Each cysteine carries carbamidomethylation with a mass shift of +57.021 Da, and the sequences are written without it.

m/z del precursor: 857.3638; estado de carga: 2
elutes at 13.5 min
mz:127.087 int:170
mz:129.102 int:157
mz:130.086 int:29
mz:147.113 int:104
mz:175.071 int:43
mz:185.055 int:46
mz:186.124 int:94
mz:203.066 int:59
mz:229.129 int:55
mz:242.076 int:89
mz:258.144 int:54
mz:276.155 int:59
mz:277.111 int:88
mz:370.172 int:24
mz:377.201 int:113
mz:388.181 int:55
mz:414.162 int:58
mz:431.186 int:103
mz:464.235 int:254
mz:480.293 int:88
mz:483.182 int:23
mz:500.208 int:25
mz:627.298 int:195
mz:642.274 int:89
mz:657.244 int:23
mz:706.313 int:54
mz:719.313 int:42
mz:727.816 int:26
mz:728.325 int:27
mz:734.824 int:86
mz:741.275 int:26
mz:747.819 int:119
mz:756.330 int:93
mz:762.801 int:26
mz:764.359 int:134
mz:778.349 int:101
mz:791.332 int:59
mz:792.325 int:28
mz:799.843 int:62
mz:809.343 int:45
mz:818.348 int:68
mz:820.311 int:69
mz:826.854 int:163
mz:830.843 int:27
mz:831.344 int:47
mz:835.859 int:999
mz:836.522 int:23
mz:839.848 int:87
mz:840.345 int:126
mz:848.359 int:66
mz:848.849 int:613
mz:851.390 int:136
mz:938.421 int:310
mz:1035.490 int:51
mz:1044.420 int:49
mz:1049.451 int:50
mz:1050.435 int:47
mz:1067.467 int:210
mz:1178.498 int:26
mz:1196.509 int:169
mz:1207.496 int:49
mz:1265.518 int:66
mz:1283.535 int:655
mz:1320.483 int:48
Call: [Carbamyl]-DSGKSEESSHYSTEK (prob. 0.50); or DSGK[Carbamyl]SEESSHYSTEK (prob. 0.45)
Too few site-determining ions to place the modification firmly.
Protein: Double-stranded RNA-specific adenosine deaminase (ADAR, P55265)
Protein positions: 577-591
Organism: Homo sapiens
Observed mass: 1712.713 Da
Peaks accounted for, taking the likeliest candidate: 129.102 y(1)-H2O, 130.086 y(1)-NH3, 147.113 y(1), 175.071 internal SS, 186.124 internal GK, 258.144 y(2)-H2O, 276.155 y(2), 377.201 y(3), 414.162 b(4)-NH3, 431.186 b(4), 464.235 y(4), 500.208 b(5)-H2O, 627.298 y(5), 642.274 y(11) 2+, 706.313 y(12) 2+, 734.824 y(13) 2+, 764.359 y(6), 778.349 y(14) 2+, 848.359 prec-H2O 2+, 848.849 prec-NH3 2+, 851.390 y(7), 938.421 y(8), 1049.451 y(9)-H2O, 1050.435 y(9)-NH3, 1067.467 y(9), 1178.498 y(10)-H2O, 1196.509 y(10), 1265.518 y(11)-H2O, 1283.535 y(11), 1320.483 b(12)-NH3

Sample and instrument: The sample is from Homo sapiens. Sample conditions: strain: LoVo. Digestion enzyme: trypsin. Method used for fragmentation: HCD.